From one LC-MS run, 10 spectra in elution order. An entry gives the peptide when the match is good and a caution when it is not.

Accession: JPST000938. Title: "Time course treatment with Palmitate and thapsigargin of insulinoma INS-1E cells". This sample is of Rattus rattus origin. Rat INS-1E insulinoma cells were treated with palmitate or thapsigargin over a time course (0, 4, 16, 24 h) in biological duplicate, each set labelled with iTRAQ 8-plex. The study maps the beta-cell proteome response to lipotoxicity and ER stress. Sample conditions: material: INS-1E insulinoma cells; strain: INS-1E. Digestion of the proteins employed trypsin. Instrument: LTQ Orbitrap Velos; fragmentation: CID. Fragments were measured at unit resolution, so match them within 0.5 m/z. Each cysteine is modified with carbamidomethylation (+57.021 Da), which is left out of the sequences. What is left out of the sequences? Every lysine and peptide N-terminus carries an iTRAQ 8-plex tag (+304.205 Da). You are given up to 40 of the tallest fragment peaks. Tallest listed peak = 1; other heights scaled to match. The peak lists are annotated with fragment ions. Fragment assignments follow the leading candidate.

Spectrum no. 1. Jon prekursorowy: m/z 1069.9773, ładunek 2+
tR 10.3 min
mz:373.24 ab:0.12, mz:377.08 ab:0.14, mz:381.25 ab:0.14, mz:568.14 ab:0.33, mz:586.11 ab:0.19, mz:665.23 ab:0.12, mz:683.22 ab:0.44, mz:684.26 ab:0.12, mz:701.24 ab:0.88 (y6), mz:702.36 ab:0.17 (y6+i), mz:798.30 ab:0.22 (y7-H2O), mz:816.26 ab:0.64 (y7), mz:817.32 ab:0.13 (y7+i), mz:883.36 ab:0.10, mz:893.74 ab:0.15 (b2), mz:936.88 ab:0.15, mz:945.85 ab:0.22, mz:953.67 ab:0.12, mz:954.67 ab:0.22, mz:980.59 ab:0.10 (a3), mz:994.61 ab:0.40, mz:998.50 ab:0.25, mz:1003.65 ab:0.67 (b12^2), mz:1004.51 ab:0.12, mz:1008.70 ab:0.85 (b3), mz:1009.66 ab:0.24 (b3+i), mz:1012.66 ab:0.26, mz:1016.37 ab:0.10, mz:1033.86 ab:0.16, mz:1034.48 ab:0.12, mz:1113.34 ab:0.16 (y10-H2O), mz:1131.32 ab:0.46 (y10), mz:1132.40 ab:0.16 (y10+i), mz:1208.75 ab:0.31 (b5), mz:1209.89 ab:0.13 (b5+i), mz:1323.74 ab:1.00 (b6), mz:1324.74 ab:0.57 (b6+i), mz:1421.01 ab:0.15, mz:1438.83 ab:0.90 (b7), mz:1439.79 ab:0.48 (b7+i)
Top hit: KRDAEDDGEEDDD with a sodium ion in place of a proton (+21.982 Da) (unlocalised)
Probability correct: 90%

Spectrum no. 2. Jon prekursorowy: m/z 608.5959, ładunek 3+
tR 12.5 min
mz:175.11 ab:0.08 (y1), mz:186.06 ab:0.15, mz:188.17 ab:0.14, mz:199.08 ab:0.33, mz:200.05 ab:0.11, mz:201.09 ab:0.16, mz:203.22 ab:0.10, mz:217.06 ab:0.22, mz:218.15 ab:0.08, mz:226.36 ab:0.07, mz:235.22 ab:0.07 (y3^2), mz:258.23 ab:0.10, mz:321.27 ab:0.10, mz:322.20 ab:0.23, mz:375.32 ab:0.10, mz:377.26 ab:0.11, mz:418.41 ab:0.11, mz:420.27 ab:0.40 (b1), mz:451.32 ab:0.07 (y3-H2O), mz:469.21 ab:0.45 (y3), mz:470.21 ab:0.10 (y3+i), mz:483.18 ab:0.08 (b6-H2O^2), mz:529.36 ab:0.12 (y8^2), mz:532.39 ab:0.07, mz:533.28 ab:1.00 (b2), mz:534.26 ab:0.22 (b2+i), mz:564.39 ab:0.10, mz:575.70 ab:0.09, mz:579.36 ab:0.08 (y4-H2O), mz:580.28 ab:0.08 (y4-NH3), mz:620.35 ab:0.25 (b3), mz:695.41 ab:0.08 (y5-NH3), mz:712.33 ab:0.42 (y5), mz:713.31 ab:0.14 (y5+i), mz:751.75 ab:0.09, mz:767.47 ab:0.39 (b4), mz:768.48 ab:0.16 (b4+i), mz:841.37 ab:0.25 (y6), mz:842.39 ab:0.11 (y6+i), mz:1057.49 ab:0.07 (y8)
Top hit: DLSM(+15.99)SEEDQMM(+31.99)R
Probability correct: 65%
Alternatives: DLSM(+15.99)SEEDQM(+31.99)MR, probability 25%
The peaks do not settle the modification site.

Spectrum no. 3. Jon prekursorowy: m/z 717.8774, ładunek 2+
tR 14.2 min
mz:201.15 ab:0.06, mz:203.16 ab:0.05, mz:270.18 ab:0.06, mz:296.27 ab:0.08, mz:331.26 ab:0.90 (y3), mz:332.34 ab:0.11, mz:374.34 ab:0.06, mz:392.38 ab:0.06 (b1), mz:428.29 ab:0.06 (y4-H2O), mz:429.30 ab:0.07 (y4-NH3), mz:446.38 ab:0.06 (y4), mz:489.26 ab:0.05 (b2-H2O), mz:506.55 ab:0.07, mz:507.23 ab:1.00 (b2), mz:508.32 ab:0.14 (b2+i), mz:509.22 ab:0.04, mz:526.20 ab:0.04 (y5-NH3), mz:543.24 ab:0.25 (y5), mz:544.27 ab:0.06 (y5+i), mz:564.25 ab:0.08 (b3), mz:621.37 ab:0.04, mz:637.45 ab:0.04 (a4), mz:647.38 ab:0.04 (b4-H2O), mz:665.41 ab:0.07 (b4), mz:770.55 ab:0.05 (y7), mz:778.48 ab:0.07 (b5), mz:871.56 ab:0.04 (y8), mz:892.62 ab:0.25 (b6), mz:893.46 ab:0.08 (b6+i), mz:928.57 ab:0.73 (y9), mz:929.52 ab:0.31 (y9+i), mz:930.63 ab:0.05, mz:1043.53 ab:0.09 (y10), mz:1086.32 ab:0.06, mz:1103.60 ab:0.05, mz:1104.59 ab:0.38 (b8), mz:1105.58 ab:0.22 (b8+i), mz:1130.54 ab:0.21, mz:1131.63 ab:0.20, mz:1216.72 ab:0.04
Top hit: SDGTLNPN(+0.98)GVR
Probability correct: 98%

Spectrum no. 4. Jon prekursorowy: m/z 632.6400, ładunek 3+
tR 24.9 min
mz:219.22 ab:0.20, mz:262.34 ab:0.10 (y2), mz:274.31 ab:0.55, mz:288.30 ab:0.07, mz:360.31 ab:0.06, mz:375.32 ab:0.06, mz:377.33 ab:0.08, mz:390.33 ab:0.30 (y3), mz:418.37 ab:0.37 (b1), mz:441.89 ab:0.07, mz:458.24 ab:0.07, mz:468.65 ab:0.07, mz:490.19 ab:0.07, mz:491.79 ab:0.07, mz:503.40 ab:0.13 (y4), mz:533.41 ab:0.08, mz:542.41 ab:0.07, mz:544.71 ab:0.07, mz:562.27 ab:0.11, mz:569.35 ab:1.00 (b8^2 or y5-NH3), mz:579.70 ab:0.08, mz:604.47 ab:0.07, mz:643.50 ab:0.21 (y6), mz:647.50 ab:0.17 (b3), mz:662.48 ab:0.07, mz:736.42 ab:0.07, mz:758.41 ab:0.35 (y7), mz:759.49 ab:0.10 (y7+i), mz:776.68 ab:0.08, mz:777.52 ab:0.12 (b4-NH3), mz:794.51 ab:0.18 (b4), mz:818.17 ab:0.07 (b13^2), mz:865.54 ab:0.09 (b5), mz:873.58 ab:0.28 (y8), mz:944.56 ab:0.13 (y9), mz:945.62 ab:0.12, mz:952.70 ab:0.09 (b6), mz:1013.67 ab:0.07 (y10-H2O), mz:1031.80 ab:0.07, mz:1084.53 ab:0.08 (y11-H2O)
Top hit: LNDM(+15.99)ASADDGT(-18.01)LQSR
Probability correct: 60%
Alternatives: LNDM(+15.99)ASADD(-18.01)GTLQSR, probability 20%
The peaks do not settle the modification site.

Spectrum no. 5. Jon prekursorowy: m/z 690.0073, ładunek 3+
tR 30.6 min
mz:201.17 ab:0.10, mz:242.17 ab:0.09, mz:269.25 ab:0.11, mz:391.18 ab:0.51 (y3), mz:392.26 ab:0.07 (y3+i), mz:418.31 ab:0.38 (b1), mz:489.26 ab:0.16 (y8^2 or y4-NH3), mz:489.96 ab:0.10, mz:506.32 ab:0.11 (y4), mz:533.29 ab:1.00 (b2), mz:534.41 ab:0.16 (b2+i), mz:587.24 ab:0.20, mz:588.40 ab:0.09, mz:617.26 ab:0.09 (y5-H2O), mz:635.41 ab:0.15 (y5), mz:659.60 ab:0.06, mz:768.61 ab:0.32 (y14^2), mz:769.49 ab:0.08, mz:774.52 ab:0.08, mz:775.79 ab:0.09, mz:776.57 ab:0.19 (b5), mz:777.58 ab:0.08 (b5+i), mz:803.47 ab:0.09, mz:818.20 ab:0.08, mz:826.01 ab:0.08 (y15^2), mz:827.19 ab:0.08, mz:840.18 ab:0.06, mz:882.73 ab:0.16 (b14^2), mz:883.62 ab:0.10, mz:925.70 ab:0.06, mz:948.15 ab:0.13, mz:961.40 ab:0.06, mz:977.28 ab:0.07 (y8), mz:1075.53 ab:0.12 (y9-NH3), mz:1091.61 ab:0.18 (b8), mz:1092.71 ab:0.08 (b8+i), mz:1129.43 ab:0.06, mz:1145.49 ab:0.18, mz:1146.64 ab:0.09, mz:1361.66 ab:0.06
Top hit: LN(+0.98)GSVVTDGEREDSER
Probability correct: 98%

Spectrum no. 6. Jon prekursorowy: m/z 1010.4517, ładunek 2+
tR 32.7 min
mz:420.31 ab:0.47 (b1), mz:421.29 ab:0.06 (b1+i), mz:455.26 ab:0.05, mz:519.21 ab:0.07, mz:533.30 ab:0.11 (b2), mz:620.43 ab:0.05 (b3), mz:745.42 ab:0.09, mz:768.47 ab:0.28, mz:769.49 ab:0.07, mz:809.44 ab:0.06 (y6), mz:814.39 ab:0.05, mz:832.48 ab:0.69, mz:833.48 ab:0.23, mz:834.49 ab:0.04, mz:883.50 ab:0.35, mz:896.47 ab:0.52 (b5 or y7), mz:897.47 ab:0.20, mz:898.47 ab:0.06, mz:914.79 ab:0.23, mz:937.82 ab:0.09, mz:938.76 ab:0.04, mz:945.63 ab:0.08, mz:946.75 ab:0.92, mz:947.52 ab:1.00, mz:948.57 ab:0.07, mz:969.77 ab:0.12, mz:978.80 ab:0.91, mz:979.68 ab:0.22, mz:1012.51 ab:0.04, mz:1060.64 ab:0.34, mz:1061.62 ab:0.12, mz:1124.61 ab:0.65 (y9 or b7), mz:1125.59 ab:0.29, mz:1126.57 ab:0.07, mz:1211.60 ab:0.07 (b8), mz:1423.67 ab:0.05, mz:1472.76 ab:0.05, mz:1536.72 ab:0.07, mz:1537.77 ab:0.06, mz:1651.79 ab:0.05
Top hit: DISM(+15.99)EIDSPENM(+31.99)MR
Probability correct: 20%
Alternatives: DISM(+15.99)EIDSPENMM(+31.99)R, probability 15%
The peaks do not settle the modification site.

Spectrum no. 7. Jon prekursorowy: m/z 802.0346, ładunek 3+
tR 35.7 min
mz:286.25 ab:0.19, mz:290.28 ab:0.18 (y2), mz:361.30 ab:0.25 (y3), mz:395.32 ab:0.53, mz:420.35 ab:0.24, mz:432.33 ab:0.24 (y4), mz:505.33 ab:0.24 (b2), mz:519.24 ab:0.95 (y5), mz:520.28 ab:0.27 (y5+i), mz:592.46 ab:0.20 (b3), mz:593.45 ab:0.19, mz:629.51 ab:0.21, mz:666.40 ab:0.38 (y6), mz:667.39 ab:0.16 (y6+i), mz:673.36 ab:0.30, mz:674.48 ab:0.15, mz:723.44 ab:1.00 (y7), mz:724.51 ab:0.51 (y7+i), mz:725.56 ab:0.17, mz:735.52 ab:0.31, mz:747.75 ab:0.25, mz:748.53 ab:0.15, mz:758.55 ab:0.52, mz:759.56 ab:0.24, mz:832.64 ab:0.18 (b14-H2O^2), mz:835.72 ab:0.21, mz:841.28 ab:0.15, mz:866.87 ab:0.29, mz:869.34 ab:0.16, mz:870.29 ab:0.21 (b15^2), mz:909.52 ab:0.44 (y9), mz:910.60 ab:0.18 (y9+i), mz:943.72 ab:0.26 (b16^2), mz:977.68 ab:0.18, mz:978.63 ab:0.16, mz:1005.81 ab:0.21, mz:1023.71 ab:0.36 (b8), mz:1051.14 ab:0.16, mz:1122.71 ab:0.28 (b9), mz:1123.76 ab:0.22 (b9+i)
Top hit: SLSTGGSEVEN(+0.98)EDAGFSAADR
Probability correct: 65%
Alternatives: SLSTGGSEVENEDAGFSAADR selected as M+1, probability 10%
A deamidated peptide is hard to tell from a heavier isotope of the unmodified one.

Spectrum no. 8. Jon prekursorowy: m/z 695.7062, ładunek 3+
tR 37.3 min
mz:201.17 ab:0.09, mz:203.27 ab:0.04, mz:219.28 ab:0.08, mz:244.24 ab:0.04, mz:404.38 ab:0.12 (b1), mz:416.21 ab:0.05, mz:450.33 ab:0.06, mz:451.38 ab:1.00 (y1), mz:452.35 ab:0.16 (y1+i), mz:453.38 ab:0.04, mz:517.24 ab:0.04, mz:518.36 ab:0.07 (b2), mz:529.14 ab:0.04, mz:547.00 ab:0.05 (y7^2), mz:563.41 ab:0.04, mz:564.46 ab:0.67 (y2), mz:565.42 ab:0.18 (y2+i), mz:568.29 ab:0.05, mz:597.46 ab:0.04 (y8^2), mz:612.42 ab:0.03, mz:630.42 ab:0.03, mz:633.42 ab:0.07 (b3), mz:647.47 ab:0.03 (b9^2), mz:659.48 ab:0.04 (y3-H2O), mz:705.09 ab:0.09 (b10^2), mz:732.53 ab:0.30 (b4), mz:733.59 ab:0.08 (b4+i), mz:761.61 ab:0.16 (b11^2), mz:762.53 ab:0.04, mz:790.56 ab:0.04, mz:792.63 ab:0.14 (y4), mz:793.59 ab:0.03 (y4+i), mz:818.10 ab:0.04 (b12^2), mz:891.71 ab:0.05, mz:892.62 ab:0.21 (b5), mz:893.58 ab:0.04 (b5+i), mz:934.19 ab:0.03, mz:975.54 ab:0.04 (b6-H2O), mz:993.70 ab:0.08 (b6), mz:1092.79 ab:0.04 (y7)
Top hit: VNDVCTN(+0.98)GQDLIK
Probability correct: 95%

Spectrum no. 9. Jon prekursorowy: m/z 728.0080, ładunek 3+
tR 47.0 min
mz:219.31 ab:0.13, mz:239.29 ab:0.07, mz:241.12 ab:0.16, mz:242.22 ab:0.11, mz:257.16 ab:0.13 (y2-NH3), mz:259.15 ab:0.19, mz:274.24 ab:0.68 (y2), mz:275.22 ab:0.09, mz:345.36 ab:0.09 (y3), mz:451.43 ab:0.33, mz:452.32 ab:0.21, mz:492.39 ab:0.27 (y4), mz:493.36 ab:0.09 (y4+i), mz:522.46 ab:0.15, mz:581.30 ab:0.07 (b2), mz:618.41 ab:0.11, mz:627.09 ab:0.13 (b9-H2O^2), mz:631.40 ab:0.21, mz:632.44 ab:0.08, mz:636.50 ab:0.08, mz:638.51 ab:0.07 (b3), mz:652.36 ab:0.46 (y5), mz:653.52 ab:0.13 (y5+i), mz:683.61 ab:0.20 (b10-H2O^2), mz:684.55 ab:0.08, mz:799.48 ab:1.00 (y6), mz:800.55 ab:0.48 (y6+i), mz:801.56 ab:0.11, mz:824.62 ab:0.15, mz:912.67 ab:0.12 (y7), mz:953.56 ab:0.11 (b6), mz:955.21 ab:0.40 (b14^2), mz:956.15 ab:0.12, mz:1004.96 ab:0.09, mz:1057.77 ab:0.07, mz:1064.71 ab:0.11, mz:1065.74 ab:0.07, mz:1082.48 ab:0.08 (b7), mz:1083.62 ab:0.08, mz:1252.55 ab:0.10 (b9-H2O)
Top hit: M(+15.99)EGN(+0.98)AEESTLFCFAVR
Probability correct: 95%

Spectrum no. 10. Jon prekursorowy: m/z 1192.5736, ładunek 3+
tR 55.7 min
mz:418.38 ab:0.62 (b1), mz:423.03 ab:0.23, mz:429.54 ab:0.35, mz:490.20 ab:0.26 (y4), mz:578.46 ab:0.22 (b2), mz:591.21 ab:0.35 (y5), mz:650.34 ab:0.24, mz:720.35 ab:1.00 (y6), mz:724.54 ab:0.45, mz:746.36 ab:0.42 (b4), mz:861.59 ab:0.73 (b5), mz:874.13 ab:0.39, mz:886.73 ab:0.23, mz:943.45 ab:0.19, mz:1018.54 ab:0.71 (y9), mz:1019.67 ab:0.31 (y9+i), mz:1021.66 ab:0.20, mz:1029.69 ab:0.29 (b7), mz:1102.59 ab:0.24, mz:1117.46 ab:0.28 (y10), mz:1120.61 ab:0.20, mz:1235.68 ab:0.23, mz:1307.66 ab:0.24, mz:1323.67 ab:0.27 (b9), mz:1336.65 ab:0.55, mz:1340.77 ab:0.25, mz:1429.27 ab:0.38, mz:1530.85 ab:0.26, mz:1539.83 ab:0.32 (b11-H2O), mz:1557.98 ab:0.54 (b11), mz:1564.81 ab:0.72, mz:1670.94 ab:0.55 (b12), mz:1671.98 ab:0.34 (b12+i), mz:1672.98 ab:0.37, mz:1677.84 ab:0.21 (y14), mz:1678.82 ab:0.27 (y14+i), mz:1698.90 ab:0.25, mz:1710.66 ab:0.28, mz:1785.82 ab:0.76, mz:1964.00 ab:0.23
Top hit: ICPADPAFFSFINNNDLW(+31.99)VANIETGEER
Probability correct: 85%